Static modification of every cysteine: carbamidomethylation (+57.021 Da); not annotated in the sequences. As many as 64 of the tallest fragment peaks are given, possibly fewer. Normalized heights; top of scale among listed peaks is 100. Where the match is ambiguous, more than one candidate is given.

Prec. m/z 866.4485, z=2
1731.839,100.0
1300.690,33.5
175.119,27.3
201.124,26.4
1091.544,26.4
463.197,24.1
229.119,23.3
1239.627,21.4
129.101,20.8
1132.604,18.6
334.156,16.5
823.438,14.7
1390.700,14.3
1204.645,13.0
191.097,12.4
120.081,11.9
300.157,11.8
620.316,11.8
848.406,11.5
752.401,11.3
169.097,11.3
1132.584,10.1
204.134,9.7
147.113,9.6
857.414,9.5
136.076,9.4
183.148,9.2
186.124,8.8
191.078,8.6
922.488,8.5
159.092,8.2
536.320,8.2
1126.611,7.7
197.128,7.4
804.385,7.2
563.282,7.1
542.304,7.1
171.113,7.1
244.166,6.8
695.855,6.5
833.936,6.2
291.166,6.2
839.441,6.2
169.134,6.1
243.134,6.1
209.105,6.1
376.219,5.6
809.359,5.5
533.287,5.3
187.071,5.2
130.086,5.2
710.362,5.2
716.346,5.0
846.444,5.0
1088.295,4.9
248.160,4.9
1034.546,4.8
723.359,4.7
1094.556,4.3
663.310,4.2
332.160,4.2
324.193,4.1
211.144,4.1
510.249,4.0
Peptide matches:
#1 EVLGELGTSHAYVTAGK | 99%
Modified residues: none
Formula: C76H122N20O26
Theoretical neutral mass: 1730.8839 Da
Matched intensity: 30%
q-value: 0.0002
Protein match: Tricorn protease homolog (SRIMR7_24265, A0ABY3Z4S8)
Position in protein: 769-785
Organism: Streptomyces rimosus
Neutral mass: 1730.882 Da
Ion assignments:
- y1-H2O, 129.10
- y1-NH3, 130.09
- immonium Y, 136.08
- y1, 147.11
- y2-H2O, 186.12
- a2, 201.12
- y2, 204.13
- b2, 229.12
- LGE internal, 300.16
- b3-H2O, 324.19
- y4, 376.22
- b5-H2O, 510.25
- y14++, 695.86
- y15++, 752.40
- y8, 846.44
- y10, 1034.55
- y11, 1091.54
- b11, 1094.56
- y12, 1204.65
- y14, 1390.70

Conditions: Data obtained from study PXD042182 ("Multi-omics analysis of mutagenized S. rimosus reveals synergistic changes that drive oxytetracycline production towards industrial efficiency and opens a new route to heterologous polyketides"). Taxon: Streptomyces rimosus subsp. rimosus. Protease: trypsin. MS instrument: Q Exactive HF. Fragment m/z values are singly charged equivalents where a charge could be assigned, and as recorded otherwise.